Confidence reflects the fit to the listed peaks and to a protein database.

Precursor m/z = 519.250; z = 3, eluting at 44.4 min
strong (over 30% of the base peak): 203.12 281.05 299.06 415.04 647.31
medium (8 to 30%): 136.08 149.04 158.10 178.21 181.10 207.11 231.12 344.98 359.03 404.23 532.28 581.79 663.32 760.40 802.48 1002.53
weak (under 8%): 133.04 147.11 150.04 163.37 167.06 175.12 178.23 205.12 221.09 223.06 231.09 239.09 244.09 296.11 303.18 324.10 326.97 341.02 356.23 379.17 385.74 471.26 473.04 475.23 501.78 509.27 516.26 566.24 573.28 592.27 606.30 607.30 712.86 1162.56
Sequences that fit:
#1 MVYC(+57.02)K(+114.04)IDQTQR, very high
Modifications: carbamidomethylation on C4 and a diglycine remnant of ubiquitin on K5
Formula: C64H106N20O21S2
Monoisotopic mass: 1554.7283 Da
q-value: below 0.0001
Protein's organism: Homo sapiens
Precursor neutral mass: 1554.728 Da
Residues whose order the peaks leave open: none
What each peak is:
m/z 175.12: y1
m/z 303.18: y2
m/z 404.23: y3
m/z 532.28: y4
m/z 647.31: y5
m/z 760.40: y6
m/z 1002.53: y7
m/z 501.78: y7^2+
m/z 1162.56: y8
m/z 581.79: y8^2+
m/z 663.32: y9^2+
m/z 712.86: y10^2+
m/z 231.12: b2
m/z 573.28: y8-17^2+
m/z 203.12: a2
m/z 471.26: internal K(+114.04)ID
m/z 516.26: internal C(+57.02)K(+114.04)I
m/z 566.24: internal YC(+57.02)K(+114.04)
m/z 133.04: immonium C(cam)
m/z 136.08: immonium Y

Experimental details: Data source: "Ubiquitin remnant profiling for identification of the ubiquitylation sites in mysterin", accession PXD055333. Origin (species): Homo sapiens. Proteolysis: trypsin. Precursors were fragmented using HCD; instrument: Orbitrap Fusion Lumos.